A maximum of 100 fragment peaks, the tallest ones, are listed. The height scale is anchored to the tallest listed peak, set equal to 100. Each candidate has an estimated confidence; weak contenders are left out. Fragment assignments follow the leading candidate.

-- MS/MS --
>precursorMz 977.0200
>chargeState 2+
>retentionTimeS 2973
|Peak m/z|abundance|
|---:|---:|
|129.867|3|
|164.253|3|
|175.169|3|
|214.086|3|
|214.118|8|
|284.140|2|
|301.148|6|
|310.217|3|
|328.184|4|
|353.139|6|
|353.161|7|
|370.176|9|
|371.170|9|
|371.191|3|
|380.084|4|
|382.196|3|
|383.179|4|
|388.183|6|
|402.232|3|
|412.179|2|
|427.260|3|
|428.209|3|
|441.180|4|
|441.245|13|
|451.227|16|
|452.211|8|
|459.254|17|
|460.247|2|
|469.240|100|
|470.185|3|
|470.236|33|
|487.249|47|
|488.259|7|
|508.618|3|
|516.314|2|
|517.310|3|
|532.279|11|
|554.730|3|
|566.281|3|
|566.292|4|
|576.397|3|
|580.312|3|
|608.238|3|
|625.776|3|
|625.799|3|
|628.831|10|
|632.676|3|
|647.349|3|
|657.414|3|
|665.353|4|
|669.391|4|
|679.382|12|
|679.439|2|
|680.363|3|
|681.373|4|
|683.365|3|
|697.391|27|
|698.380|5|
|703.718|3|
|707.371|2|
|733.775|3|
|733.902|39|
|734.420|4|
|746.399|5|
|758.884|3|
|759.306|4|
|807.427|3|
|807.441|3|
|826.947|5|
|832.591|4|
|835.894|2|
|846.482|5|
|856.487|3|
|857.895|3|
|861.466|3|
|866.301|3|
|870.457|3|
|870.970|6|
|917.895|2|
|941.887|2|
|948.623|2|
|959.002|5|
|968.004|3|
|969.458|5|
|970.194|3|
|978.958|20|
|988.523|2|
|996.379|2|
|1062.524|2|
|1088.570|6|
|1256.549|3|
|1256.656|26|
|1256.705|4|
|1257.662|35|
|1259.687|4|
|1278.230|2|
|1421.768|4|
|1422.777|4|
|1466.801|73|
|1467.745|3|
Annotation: 532.279 [y5], 1088.570 [y10], 580.312 [y11²⁺ +A], 1256.656 [y12 +P], 628.831 [y12²⁺], 1466.801 [y14 +PL], 733.902 [y14²⁺], 826.947 [y16²⁺ +SV], 870.457 [y17²⁺ +S], 214.118 [b2 +NV], 301.148 [b3 +S], 388.183 [b4 +S], 487.249 [b5 +V], 697.391 [b7 +PL], 1421.768 [b14], 861.466 [y17-H2O²⁺], 370.176 [b4-H2O], 469.240 [b5-H2O], 566.292 [b6-H2O], 679.382 [b7-H2O], 680.363 [b7-NH3], 459.254 [a5], 669.391 [a7], 968.004 [prec-H2O²⁺], 371.191 [SSVP internal], 412.179 [PAEN internal], 1257.662 [y12 iso1], 1422.777 [b14 iso1]
Best hit: NVSSVPLPAENVTITAGQR
Confidence: good, 85%
Calculated monoisotopic mass: 1952.0327 Da | Precursor mass error: -3.7 ppm | Share of listed intensity explained: 60% | Bonds covered: 8 of 18 | Precursor neutral mass: 1952.025 Da | Cleavage: one end was not made by the enzyme

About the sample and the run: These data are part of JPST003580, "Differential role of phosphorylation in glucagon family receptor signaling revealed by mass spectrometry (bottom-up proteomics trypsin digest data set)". Organism(s): Homo sapiens. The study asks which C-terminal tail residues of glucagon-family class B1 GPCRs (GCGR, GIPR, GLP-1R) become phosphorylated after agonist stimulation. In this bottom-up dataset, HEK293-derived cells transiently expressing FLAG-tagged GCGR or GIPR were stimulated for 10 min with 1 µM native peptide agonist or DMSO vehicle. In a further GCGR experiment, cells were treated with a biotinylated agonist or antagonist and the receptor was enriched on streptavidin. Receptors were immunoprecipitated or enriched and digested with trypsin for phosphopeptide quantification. Sample details: strain: FreeStyle 293-F; material: cells; treatment: biotinylated GCGR agonist; dose: 1 µM; time: 10 min. Peptides were produced with trypsin as the protease.